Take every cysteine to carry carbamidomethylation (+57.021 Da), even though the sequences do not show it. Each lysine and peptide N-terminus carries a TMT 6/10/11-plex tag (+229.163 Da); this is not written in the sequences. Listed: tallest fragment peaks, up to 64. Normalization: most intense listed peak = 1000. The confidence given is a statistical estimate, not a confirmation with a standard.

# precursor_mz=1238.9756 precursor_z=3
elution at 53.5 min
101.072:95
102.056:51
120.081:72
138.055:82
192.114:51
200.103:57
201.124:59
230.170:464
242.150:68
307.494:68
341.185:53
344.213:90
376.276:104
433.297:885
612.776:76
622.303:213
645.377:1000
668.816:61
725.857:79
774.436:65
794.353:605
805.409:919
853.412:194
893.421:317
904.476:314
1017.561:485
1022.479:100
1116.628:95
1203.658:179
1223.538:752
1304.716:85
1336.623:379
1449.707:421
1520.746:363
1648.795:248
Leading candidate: NYDGDVQSDILAQGFGSLGLMTSVLVCPDGK (prob. 90%)
Calculated monoisotopic mass: 3713.8686 Da; Explained intensity: 90%; Backbone bonds with an ion: 18 of 30; Taxon: Homo sapiens; Observed mass: 3713.905 Da; Residues whose order the peaks leave open: Y2-D3, G4-D5, Q7-D9, G14-M21, P28-D29
Fragment ions: {"376.28": "y1", "433.30": "y2", "645.38": "y4", "805.41": "y5", "904.48": "y6", "1017.56": "y7", "1116.63": "y8", "1203.66": "y9", "1304.72": "y10", "344.21": "b1", "622.30": "b3", "794.35": "b5", "893.42": "b6", "1223.54": "b9", "1336.62": "b10", "1449.71": "b11", "1520.75": "b12", "1648.80": "b13", "200.10": "int(AQ)", "201.12": "int(SL)", "101.07": "imm(Q)", "120.08": "imm(F)", "230.17": "tag ion"}

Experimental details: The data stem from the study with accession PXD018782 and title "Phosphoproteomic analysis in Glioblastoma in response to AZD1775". Sample species: Homo sapiens. Proteolysis was carried out with trypsin. Fragmentation = HCD.